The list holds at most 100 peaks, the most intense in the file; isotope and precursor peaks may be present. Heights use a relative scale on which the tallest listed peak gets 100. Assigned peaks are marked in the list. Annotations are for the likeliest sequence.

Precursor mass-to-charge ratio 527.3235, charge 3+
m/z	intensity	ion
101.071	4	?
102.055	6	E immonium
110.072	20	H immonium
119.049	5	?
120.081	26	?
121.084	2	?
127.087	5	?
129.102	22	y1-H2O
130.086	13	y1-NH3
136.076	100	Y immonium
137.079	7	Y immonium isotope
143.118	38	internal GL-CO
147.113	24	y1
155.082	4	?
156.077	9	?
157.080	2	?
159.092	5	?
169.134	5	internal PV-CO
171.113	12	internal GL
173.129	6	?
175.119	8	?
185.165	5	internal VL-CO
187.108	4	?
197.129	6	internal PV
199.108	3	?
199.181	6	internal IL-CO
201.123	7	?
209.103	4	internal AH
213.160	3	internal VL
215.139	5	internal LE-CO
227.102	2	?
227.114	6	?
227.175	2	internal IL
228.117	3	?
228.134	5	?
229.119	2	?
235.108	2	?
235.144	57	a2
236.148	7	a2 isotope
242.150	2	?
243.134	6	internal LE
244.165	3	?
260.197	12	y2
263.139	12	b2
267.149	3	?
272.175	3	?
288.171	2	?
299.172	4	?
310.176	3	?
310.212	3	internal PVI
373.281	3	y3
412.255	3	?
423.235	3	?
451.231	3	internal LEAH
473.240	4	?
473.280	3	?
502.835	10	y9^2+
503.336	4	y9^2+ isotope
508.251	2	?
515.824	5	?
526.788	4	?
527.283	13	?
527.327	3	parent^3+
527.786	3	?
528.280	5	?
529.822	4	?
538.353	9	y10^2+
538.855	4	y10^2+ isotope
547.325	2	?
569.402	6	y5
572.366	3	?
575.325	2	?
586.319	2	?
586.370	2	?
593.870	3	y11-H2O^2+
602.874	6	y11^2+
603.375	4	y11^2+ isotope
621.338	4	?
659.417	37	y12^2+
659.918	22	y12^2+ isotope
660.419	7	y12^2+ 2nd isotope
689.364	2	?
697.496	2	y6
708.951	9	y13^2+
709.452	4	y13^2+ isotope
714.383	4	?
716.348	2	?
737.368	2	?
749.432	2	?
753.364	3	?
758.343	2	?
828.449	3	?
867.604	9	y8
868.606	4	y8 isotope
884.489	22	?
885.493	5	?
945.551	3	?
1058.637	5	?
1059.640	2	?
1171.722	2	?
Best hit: YVLEAHGLKPVILK
Certainty: 99%
Also possible: none found
Modifications: none; Monoisotopic mass: 1578.9497 Da; Protein match: Histidine ammonia-lyase (HAL, P42357); Location: 285-298; Protein's organism: Homo sapiens; Precursor neutral mass: 1578.949 Da; Order not fixed by the main ion series: G7-L8, P10-V11

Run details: organism=Homo sapiens. Sample details: material: saliva; clinical group: healthy; fraction: 6. Digest: trypsin. Fragmentation technique: HCD.